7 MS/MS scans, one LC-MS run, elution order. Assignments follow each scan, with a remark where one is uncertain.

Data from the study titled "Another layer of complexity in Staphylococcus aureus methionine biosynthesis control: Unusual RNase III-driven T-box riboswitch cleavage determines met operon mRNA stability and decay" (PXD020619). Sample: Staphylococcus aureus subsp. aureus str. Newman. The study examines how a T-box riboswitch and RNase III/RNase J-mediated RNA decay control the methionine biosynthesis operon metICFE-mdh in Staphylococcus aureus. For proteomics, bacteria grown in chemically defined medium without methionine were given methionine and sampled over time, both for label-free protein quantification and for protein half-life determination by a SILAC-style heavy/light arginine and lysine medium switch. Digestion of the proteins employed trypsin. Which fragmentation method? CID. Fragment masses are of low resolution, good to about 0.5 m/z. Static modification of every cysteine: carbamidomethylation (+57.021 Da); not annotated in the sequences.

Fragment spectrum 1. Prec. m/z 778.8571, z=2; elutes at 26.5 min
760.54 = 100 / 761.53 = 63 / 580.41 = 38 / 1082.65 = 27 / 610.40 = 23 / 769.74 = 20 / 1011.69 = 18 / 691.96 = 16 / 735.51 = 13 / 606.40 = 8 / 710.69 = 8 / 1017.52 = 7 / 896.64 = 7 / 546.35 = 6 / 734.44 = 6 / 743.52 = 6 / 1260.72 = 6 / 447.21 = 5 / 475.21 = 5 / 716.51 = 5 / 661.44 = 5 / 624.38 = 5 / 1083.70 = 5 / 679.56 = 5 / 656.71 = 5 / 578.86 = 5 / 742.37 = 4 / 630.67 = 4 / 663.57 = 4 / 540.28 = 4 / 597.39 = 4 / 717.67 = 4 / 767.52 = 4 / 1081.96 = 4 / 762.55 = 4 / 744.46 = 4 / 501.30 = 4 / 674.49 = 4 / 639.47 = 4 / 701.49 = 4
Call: SSYHADEQVNEAAK(+8.01) (very high)
Peak labels: y5 = 540.28, y6 = 639.47, y7 = 767.52, y8 = 896.64, y9 = 1011.69, y10 = 1082.65, y11++ = 610.40, y12++ = 691.96, y13++ = 735.51, b4 = 475.21, b5 = 546.35, b6 = 661.44, b9 = 1017.52, b11 = 1260.72, p-H2O++ = 769.74, y10 isotope = 1083.70

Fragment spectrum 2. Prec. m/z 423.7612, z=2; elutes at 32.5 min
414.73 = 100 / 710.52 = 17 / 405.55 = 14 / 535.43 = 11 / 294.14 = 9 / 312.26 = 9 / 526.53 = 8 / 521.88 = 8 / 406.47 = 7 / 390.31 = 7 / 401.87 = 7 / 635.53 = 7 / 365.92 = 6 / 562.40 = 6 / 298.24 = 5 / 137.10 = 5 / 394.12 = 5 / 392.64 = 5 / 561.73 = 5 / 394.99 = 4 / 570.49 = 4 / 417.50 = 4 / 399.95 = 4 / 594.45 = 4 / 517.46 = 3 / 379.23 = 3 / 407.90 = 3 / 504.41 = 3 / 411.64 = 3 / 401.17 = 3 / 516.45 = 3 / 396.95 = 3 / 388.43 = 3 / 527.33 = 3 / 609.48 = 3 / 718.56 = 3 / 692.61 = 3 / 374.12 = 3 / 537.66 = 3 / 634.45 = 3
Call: K(+8.01)PSEVLR(+10.01) (very low)
Peak labels: y2 = 298.24, y4 = 526.53, y6 = 710.52, y6-H2O = 692.61, p-H2O++ = 414.73, y4 isotope = 527.33

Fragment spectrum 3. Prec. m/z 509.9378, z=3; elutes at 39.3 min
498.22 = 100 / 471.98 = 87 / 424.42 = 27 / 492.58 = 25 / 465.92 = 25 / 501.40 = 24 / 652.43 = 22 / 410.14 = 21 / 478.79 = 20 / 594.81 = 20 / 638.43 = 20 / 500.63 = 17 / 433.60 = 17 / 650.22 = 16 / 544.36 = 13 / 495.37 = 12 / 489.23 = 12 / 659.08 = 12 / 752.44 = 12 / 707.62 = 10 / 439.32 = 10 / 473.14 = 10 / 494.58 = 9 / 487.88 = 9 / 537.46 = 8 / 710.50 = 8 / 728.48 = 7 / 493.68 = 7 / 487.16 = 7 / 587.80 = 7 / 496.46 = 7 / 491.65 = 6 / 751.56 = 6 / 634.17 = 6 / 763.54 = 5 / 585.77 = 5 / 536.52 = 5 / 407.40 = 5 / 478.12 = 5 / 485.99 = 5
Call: unassigned

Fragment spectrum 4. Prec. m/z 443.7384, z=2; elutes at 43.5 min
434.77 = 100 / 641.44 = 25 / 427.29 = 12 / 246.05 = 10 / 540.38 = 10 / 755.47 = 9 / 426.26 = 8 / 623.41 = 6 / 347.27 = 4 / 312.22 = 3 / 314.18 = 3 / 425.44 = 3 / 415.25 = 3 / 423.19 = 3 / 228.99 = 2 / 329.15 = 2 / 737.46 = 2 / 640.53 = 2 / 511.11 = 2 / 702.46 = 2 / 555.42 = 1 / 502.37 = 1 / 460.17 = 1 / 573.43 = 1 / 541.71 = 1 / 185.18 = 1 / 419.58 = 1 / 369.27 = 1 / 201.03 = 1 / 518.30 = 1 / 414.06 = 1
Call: MNTLIER(+10.01) (very high)
Peak labels: y1 = 185.18, y2 = 314.18, y3 = 427.29, y4 = 540.38, y5 = 641.44, y6 = 755.47, b2 = 246.05, b3 = 347.27, y5-H2O = 623.41, y5-H2O++ = 312.22, y6-H2O = 737.46, b2-NH3 = 228.99, b3-H2O = 329.15, p-H2O++ = 434.77

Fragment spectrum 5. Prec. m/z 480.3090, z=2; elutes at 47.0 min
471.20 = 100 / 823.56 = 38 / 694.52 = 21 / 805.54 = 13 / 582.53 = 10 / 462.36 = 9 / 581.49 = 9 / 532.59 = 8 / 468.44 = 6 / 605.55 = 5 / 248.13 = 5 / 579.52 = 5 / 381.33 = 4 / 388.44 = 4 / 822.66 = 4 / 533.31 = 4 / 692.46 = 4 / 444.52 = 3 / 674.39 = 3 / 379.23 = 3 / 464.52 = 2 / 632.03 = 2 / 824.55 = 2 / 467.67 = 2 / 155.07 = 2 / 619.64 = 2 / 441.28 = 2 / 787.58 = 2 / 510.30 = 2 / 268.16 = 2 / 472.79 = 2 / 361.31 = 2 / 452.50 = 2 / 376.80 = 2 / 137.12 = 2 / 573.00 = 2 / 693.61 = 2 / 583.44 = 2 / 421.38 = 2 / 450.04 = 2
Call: K(+8.01)EIAEILK(+8.01) (very high)
Peak labels: y1 = 155.07, y2 = 268.16, y3 = 381.33, y4 = 510.30, y5 = 581.49, y6 = 694.52, y7 = 823.56, b3 = 379.23, b5 = 579.52, b6 = 692.46, b7 = 805.54, y1-H2O = 137.12, b2-H2O = 248.13, b3-H2O = 361.31, b6-H2O = 674.39, b7-H2O = 787.58, p-H2O++ = 471.20, b6 isotope = 693.61, y7 isotope = 824.55

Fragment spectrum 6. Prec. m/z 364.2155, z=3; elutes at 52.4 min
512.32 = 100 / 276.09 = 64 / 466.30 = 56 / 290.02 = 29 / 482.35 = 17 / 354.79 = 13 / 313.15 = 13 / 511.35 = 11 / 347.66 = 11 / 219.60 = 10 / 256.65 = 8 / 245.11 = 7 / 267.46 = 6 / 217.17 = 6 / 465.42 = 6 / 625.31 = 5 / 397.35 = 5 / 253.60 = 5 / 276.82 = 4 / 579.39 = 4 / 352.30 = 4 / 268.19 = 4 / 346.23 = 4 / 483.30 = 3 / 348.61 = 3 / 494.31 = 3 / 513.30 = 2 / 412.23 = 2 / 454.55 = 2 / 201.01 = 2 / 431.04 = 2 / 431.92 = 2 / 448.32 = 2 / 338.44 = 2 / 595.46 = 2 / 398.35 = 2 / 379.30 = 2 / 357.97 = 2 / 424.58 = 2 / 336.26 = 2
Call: SK(+8.01)EIIDELK(+8.01) (very high)
Peak labels: y2 = 268.19, y3 = 397.35, y4 = 512.32, y4++ = 256.65, y5 = 625.31, y5++ = 313.15, b4 = 466.30, b5 = 579.39, b5++ = 290.02, b6++ = 347.66, b7++ = 412.23, b4-H2O = 448.32, y3 isotope = 398.35, y4 isotope = 513.30

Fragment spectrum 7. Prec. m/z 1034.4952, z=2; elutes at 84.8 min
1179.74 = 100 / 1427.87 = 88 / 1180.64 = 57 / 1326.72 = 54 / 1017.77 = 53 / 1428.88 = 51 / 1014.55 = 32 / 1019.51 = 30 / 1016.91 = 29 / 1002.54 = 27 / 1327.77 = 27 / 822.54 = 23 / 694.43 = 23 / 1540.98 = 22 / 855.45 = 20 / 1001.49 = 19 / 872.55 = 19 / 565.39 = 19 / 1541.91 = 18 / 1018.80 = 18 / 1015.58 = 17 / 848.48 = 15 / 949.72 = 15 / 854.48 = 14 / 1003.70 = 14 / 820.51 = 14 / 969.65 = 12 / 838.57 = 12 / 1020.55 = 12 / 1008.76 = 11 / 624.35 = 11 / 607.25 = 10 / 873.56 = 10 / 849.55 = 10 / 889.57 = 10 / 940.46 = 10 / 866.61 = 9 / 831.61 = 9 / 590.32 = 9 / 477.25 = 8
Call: GNNNQITFFPLQENEHR(+10.01) (high)
Peak labels: y4 = 565.39, y5 = 694.43, y6 = 822.54, y9 = 1179.74, y10 = 1326.72, y11 = 1427.87, y12 = 1540.98, b8 = 889.57, b6-NH3 = 624.35, b8-NH3 = 872.55, b9-NH3 = 1019.51, b8-NH3 isotope = 873.56, b9-NH3 isotope = 1020.55, y9 isotope = 1180.64, y10 isotope = 1327.77, y11 isotope = 1428.88, y12 isotope = 1541.91